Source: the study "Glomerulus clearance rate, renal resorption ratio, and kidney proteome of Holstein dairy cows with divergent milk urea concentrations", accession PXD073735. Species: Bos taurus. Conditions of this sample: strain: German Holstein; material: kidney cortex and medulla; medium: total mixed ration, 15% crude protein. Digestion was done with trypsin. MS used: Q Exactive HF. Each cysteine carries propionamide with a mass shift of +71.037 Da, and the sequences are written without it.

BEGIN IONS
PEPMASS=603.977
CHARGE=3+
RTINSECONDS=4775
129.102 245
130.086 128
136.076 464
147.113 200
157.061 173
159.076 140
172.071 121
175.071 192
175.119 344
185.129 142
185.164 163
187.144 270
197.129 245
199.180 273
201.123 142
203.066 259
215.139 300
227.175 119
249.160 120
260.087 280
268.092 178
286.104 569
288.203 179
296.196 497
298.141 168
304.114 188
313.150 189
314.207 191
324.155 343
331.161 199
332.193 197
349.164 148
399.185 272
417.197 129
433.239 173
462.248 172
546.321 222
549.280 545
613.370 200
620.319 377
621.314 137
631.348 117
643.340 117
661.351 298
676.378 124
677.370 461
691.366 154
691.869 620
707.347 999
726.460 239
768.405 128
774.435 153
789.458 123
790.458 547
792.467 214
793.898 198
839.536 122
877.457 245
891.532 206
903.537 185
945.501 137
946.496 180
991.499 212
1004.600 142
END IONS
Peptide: SDGVLALYNGLSASLCR (0.99)
Modifications: only the fixed ones
Formula: C77H128N22O26S
Theoretical neutral mass: 1808.9091 Da
Matched intensity: 27%
Bonds covered: 10 of 16
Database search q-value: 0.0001
From protein: Mitochondrial dicarboxylate carrier (SLC25A10, A0AAA9TQD3)
Location: 54-70
Organism: Bos taurus
Measured neutral mass: 1808.909 Da
Order taken from the database: S1-D2, V4-Y8, G10-L11
Peaks accounted for: 136.08 Imm-Y, 175.07 a2, 175.12 y1, 203.07 b2, 260.09 b3, 349.16 y2, 462.25 y3, 549.28 y4, 620.32 y5, 707.35 y6, 877.46 y8, 991.50 y9
Likely co-fragmented peptide: LTVLPPELGNLDLTGQK [z=3] - 147.11 y1, 215.14 b2, 314.21 b3, 332.19 y3, 433.24 y4, 546.32 y5, 661.35 y6, 774.44 y7, 945.50 y9